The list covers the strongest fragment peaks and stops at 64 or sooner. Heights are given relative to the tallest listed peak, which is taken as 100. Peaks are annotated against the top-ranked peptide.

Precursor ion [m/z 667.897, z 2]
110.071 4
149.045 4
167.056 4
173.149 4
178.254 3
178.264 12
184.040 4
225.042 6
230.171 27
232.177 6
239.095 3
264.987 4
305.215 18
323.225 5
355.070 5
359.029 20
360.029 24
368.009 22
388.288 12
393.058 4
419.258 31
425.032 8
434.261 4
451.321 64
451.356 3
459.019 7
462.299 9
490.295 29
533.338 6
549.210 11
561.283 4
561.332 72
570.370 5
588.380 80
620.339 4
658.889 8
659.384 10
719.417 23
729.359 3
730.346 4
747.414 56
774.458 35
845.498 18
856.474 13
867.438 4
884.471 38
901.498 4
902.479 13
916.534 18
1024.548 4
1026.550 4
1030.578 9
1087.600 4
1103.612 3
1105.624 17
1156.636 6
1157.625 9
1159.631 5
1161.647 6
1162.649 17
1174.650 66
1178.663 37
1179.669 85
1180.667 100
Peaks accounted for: 451.321 (y1 +K(tmtpro)); 774.458 (y4 +PPE); 845.498 (y5 +A); 916.534 (y6 +A); 419.258 (b1 +(tmtpro)-N); 490.295 (b2 +A); 561.332 (b3 +A); 884.471 (b6 +PPE); 867.438 (b6-17); 462.299 (a2); 533.338 (a3); 658.889 (prec-18^2+); 659.384 (prec-17^2+); 305.215 (cleaved tag)
Match: (tmtpro)-NAAPPEK(tmtpro)
Est. probability: 80%
Precursor neutral mass: 1333.779 Da

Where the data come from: Source organism: Mus musculus. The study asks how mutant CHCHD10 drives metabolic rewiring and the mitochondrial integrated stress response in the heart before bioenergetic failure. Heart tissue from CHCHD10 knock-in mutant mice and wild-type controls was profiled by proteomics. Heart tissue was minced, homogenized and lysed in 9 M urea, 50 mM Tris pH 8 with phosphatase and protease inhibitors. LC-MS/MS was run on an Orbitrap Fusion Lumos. Proteolytic enzyme: trypsin. Precursors were fragmented using HCD; instrument: Orbitrap Fusion Lumos.